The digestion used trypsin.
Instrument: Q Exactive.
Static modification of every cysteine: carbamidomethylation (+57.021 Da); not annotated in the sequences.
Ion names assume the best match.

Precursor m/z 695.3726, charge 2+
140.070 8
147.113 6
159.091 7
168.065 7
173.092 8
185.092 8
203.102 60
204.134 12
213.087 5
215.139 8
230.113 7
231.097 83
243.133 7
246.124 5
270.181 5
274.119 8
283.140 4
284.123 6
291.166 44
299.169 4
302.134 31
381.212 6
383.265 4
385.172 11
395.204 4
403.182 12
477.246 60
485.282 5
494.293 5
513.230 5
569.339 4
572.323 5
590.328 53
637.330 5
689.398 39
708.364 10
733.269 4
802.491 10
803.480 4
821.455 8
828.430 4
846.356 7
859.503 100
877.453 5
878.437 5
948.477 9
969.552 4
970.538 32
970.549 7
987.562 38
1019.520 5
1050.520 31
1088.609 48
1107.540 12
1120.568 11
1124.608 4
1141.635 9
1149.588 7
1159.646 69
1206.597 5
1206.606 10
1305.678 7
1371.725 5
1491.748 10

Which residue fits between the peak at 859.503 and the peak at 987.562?
The peaks are 128.059 apart, matching glutamine (Q) with residue mass 128.059.

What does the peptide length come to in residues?
13 residues.

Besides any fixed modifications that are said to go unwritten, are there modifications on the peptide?
None.

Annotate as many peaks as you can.
147.113 y1+ +K; 204.134 y2+ +G; 291.166 y3+ +S; 477.246 y4+ +W; 590.328 y5+ +L; 689.398 y6+ +V; 859.503 y8+ +GL; 987.562 y9+ +Q; 1088.609 y10+ +T; 1159.646 y11+ +A; 231.097 b2+ +TE; 302.134 b3+ +A; 403.182 b4+ +T; 572.323 y5-H2O+; 969.552 y9-H2O+; 970.538 y9-NH3+; 485.282 y9-H2O++; 1141.635 y11-H2O+; 213.087 b2-H2O+; 284.123 b3-H2O+; 385.172 b4-H2O+; 513.230 b5-H2O+; 203.102 a2+; 173.092 int. AT; 230.113 int. TQ; 246.124 int. WS-CO; 270.181 int. GLV; 274.119 int. WS; 299.169 int. QGL; 383.265 int. GLVL; 159.091 immonium W

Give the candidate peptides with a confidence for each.
1. TEATQGLVLWSGK: 99%

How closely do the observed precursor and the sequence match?
The error is +0.5 ppm, given a calculated m/z of 695.3723.